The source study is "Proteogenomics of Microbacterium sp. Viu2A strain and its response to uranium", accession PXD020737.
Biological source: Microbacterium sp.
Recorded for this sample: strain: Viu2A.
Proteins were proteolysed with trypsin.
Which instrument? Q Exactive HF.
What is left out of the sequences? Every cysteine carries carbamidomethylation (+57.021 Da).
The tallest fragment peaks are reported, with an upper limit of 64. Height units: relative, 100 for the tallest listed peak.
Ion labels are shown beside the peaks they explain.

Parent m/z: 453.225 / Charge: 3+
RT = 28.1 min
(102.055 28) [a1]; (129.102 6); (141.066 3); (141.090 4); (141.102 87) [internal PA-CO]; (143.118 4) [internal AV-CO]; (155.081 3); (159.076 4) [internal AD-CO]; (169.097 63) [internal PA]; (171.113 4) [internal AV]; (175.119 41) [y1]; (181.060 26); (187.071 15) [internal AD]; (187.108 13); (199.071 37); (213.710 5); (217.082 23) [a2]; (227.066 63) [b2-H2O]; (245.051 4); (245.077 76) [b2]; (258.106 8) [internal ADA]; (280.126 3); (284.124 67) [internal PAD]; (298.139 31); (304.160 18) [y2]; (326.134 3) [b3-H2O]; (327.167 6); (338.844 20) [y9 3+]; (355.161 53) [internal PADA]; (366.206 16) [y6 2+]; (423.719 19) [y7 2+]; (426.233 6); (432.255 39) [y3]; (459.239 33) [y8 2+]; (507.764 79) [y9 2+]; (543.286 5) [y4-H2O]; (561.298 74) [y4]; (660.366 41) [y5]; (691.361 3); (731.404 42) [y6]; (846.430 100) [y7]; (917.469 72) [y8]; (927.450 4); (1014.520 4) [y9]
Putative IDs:
#1 EDVPADAVEKER	0.99
Elemental formula: C56H92N16O23 | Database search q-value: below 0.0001 | Protein: Translation elongation factor Ts (tsf, A0ACD4B1G6) | Neutral mass: 1356.653 Da | Order taken from the database: E1-D2